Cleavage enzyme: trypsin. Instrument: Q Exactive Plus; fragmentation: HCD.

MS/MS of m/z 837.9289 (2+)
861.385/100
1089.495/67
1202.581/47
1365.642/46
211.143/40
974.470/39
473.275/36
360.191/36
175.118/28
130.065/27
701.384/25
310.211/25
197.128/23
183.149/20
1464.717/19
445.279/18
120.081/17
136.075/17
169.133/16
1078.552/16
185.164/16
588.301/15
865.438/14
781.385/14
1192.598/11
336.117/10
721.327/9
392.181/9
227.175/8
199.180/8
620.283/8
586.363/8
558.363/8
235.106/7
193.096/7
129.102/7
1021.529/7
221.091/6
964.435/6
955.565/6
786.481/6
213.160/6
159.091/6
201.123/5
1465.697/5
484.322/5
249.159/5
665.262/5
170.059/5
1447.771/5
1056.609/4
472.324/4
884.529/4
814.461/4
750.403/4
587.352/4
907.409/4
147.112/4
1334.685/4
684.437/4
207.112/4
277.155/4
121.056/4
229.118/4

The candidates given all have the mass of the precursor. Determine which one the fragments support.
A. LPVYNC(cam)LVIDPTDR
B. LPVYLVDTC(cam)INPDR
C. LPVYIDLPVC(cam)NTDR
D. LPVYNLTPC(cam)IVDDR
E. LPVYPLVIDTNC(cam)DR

The answer is C, LPVYIDLPVC(cam)NTDR.

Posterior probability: 99%
Marked peaks: 175.118 (y1); 665.262 (y5); 861.385 (y7); 974.470 (y8); 1089.495 (y9); 1202.581 (y10); 1365.642 (y11); 1464.717 (y12); 781.385 (y13++); 211.143 (b2); 310.211 (b3); 473.275 (b4); 586.363 (b5); 701.384 (b6); 814.461 (b7); 183.149 (a2); 445.279 (a4); 558.363 (a5); 169.133 (PV-CO internal); 197.128 (PV internal); 201.123 (ID-CO internal); 229.118 (ID internal); 249.159 (YI-CO internal); 277.155 (YI internal); 360.191 (PVY internal); 392.181 (YID internal); 588.301 (PVYID internal); 136.075 (immonium Y)